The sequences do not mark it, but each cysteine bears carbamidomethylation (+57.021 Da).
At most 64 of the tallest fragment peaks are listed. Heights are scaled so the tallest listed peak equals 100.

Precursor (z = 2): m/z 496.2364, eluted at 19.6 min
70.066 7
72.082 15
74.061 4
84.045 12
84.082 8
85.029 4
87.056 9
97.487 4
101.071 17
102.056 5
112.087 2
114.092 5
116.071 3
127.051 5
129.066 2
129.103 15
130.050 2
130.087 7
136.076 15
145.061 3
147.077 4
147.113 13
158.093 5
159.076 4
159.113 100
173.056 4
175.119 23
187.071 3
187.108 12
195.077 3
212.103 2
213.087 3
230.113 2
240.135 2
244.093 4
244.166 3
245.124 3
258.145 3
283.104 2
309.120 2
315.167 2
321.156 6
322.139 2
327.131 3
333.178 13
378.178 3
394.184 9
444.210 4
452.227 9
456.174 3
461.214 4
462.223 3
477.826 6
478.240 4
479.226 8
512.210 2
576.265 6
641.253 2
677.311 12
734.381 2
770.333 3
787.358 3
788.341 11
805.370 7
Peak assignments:
y1 147.113
y3 333.178
y4 462.223
y5 576.265
y6 677.311
y7 805.370
b2 187.108
b3 315.167
y1-H2O 129.103
y1-NH3 130.087
y2-H2O 258.145
y4-H2O 444.210
y7-H2O 787.358
y7-NH3 788.341
y7-H2O++ 394.184
a2 159.113
EG-CO internal 159.076
EG internal 187.071
QT-H2O internal 212.103
QT internal 230.113
NE internal 244.093
imm. V 72.082
imm. T 74.061
imm. E-H2O 84.045
imm. K-NH3 84.082
imm. N 87.056
imm. Q 101.071
imm. E 102.056
Top hit: SVQTNEGEK
Posterior probability: 90%
PTMs: none
Theoretical neutral mass: 990.4618 Da
Precursor error: -3.6 ppm
Matched intensity: 65%
Bonds covered: 6 of 8
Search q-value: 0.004
Peptide ends: one end was not made by the enzyme

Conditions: Protease: trypsin. Instrument = Q Exactive; fragmentation = HCD.